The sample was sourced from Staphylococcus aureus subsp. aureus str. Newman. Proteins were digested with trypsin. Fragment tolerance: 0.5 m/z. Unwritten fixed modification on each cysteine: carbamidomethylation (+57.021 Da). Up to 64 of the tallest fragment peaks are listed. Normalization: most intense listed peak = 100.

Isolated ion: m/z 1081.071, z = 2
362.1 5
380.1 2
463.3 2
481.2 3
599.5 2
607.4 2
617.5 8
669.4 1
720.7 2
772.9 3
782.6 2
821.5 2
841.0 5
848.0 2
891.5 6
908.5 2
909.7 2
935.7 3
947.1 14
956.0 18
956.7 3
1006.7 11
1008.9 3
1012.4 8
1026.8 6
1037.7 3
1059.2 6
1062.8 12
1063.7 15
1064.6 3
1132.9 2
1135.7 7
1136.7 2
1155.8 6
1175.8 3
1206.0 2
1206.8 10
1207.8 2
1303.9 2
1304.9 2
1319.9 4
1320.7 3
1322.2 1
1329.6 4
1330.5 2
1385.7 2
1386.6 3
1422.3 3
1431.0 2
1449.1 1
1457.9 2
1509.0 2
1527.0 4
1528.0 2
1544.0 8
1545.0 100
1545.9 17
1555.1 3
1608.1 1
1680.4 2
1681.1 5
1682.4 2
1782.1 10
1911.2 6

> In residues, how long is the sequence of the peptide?
19 residues long.

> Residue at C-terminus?
Arginine, i.e. R.

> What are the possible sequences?
HIETK(+8.01)PQLAEANTLTYGTR(+10.01), very high, 99%

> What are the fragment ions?
1545.0 -> y14, 956.0 -> y17++, 1545.9 -> y14 M+1, 947.1 -> y17-H2O++, 1006.7 -> y9, 1206.8 -> y11, 1782.1 -> y16, 617.5 -> b5, 1012.4 -> y18++, 1135.7 -> y10, 1911.2 -> y17, 1026.8 -> b9, 1155.8 -> b10, 1681.1 -> y15, 1319.9 -> y12, 935.7 -> y8, 1008.9 -> b9-H2O, 1555.1 -> b14, 1320.7 -> y12 M+1, 599.5 -> b5-H2O, 1431.0 -> y13-NH3, 463.3 -> b4-H2O, 1136.7 -> y10 M+1, 1207.8 -> y11 M+1, 720.7 -> y6

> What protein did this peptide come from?
6-phosphogluconate dehydrogenase, decarboxylating (NWMN_2201, A0A0H3KID5), residues 124 to 142.

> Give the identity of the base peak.
m/z 1545.0 is assigned as y14, that is, the last 14 residues (PQLAEANTLTYGTR), charge 1+.

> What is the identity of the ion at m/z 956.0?
m/z 956.0 is y17++: the last 17 residues (ETKPQLAEANTLTYGTR), charge 2+.

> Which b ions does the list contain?
b5, b9, b10 and b14.